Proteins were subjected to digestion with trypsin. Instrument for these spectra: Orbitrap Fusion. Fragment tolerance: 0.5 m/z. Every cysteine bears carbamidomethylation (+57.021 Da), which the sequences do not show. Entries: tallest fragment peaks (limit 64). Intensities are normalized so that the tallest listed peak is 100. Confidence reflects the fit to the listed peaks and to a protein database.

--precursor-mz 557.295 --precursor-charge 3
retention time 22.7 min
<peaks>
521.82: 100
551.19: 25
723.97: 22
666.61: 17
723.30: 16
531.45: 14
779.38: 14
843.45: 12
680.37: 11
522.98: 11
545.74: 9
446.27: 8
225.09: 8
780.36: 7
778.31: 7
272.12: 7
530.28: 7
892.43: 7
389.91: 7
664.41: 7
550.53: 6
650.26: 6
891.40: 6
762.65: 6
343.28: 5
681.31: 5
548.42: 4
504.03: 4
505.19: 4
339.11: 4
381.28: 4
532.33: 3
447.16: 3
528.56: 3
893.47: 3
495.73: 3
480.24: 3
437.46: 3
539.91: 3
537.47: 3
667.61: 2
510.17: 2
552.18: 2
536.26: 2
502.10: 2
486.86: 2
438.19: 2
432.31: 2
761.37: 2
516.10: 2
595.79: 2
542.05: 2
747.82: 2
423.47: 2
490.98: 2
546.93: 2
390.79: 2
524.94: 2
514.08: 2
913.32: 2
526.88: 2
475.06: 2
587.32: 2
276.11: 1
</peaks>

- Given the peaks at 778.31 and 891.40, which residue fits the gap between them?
  For a gap of 113.09, the match is leucine or isoleucine (L/I), with residue mass 113.08.

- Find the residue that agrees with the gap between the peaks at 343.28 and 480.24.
  gap=136.96; residue=histidine (H); residue mass=137.06

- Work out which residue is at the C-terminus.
  Lysine, i.e. K.

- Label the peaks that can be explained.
  343.28 (y3+ +PVK), 480.24 (y4+ +H), 680.37 (y6+ +EA), 779.38 (y7+ +V), 892.43 (y8+ +I), 666.61 (y12++), 723.30 (y13++ +N), 225.09 (b2+ +SH), 339.11 (b3+ +N), 551.19 (b5+ +PD), 650.26 (b6+ +V), 778.31 (b7+ +Q), 891.40 (b8+ +I), 495.73 (b9++ +V), 664.41 (b12++ +EAH), 552.18 (b5+ M+1), 681.31 (y6+ M+1), 780.36 (y7+ M+1), 893.47 (y8+ M+1)

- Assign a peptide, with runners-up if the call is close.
  SHNPDVQIVEAHPVK (0.99)

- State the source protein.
  O-acetylserine (thiol)-lyase (PTZ04_14345, A0ABT5UR64), residues 194 to 208 (not unique: other genes encoding it, 2).

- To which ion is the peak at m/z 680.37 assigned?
  Ion y6+ is the peak at m/z 680.37: the last 6 residues (EAHPVK), charge 1+.